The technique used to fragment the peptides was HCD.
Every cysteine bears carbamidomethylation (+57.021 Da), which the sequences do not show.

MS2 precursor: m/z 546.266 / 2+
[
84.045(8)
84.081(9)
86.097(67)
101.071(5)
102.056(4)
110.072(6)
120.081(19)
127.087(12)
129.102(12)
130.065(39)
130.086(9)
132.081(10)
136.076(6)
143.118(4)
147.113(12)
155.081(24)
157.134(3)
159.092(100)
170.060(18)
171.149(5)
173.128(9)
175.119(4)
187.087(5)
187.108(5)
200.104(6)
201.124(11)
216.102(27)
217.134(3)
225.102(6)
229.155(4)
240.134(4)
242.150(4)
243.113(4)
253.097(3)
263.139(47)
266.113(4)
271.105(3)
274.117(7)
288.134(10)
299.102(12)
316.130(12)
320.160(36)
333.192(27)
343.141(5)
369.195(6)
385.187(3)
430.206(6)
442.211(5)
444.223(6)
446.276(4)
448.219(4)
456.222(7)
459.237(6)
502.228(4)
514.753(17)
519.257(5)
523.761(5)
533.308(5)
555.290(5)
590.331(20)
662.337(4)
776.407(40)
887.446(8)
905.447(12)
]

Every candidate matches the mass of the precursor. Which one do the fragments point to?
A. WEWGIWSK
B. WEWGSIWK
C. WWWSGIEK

Answer: B

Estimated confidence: almost certain
Peak assignments: 84.045 Imm-E-H2O; 84.081 Imm-K-NH3; 86.097 Imm-L/I; 102.056 Imm-E; 129.102 y1-H2O; 130.086 y1-NH3; 147.113 y1; 159.092 Imm-W; 173.128 internal SI-CO; 201.124 internal SI; 288.134 a2; 316.130 b2; 333.192 y2; 444.223 y7-H2O^2+; 446.276 y3; 533.308 y4; 590.331 y5; 776.407 y6; 887.446 y7-H2O; 905.447 y7